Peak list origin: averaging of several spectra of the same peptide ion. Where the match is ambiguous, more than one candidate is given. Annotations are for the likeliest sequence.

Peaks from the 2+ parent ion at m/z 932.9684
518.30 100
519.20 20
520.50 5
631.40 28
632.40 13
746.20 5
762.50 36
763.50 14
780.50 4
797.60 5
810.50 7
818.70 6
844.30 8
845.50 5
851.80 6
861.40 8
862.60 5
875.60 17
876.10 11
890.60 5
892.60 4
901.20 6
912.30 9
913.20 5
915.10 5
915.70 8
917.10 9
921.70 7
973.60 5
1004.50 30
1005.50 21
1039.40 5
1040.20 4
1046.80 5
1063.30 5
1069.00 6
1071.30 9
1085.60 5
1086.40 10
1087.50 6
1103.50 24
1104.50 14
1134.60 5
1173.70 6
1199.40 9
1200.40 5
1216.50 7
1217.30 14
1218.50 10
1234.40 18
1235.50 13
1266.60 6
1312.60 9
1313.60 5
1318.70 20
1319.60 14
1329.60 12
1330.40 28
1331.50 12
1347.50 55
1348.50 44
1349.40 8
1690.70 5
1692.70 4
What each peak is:
518.30 y4
631.40 y5
762.50 y6
875.60 y7
1004.50 y8
1318.70 y11
818.70 y14++
876.10 y15++
861.40 b8
1234.40 b11
1347.50 b12
1690.70 b15
844.30 b8-NH3
1086.40 b10-NH3
1216.50 b11-H2O
1329.60 b12-H2O
1103.50 b10 or y9
632.40 y5 M+1
763.50 y6 M+1
862.60 b8 M+1
1005.50 y8 M+1
1087.50 b10-NH3 M+1
1235.50 b11 M+1
1319.60 y11 M+1
1348.50 b12 M+1
Potential peptides:
1) NDM[+15.9949]GLTNVEIMIPFVR	confident, 99%
Modified residues: oxidation on M3; Monoisotopic mass: 1863.9223 Da; Share of listed intensity explained: 64%; Bond coverage: 9 of 15; Species: Escherichia coli; Order not shown by the fragments: M3-L5, T6-V8, P13-V15

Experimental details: Origin (species): Escherichia coli. The peptide ions were fragmented by CID. MS2 resolution: low (0.5 m/z tolerance).